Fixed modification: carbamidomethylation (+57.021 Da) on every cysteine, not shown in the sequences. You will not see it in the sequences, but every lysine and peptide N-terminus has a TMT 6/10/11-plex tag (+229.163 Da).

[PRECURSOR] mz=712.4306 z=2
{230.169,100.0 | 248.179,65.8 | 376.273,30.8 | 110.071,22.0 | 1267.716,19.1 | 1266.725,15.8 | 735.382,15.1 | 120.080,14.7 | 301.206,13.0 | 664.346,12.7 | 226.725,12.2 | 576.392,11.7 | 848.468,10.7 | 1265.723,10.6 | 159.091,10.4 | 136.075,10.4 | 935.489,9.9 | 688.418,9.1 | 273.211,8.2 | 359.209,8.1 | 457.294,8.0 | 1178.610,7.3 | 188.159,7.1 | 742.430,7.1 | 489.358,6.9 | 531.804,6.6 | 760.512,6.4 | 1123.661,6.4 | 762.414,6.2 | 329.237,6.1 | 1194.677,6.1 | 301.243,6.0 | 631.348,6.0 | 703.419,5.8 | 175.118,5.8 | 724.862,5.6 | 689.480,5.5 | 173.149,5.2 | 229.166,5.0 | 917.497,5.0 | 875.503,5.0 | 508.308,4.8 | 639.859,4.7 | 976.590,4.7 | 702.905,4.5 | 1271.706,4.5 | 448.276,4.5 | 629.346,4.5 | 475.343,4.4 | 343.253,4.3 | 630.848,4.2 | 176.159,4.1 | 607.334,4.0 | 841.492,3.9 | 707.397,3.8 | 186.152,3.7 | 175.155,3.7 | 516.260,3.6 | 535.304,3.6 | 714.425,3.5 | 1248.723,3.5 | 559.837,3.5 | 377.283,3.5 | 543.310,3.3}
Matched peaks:
376.27	y1
489.36	y2
576.39	y3
689.48	y4
760.51	y5
976.59	y7
1123.66	y8
301.21	b1
448.28	b2
535.30	b3
664.35	b4
735.38	b5
848.47	b6
935.49	b7
917.50	b7-H2O
273.21	a1
707.40	a5
703.42	parent-H2O++
120.08	immonium F
230.17	intact tag
377.28	y1 iso1
Interpretation: AFSEALSLK
Estimated probability: 99%
Formula: C60[13C]8H112N12[15N]2O18
Calculated mass: 1422.8488 Da
Explained intensity: 45%
Order not shown by the fragments: none

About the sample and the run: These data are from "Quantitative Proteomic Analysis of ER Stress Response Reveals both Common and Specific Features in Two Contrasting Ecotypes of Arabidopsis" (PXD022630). Taxon: Arabidopsis thaliana. The sample: material: whole seedlings. Proteins were subjected to digestion with trypsin. The spectra come from Q Exactive, and fragmentation was by HCD.